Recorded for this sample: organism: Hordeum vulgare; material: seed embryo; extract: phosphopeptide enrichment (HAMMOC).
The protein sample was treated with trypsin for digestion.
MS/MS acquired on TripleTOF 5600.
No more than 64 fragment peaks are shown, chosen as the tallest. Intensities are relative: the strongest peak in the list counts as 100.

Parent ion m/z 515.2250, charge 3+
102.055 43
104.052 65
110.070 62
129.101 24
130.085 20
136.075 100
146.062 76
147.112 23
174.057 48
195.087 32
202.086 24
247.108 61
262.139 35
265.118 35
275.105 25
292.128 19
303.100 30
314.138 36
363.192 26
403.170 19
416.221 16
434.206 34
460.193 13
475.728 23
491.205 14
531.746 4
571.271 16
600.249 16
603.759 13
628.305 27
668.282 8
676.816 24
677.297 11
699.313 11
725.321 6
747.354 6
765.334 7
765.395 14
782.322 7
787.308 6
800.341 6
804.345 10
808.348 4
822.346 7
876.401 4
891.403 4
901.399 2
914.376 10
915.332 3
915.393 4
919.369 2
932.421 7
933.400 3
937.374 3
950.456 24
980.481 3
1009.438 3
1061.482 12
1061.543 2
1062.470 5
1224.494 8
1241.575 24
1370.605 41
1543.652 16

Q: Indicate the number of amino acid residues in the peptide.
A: Residues: 13.

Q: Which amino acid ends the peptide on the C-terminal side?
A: Lysine, K.

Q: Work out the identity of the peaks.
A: immonium E (102.055), immonium M (104.052), immonium H (110.070), y1-H2O (129.101), y1-NH3 (130.085), immonium Y (136.075), a1 (146.062), y1 (147.112), b1 (174.057), internal HG (195.087), y2 (262.139), a2 (275.105), internal YQ (292.128), b2 (303.100), y3 (363.192), y4-H2O (416.221), y9 2+ (475.728), y6 (628.305), y12-H2O 2+ (676.816), y12-NH3 2+ (677.297), y7-H2O (747.354), y8-NH3 (876.401), y9-H2O (932.421), y9-NH3 (933.400), y9 (950.456), y10-NH3 (1061.482), y11 (1241.575), y12 (1370.605), precursor (1543.652)

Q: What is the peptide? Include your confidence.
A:
1. (+42.01)-MEYQGQHGHATDK (99%)

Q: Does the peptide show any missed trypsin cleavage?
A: No site was missed.

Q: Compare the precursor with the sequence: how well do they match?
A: The calculated m/z comes out at 515.2247, for an error of +0.7 ppm.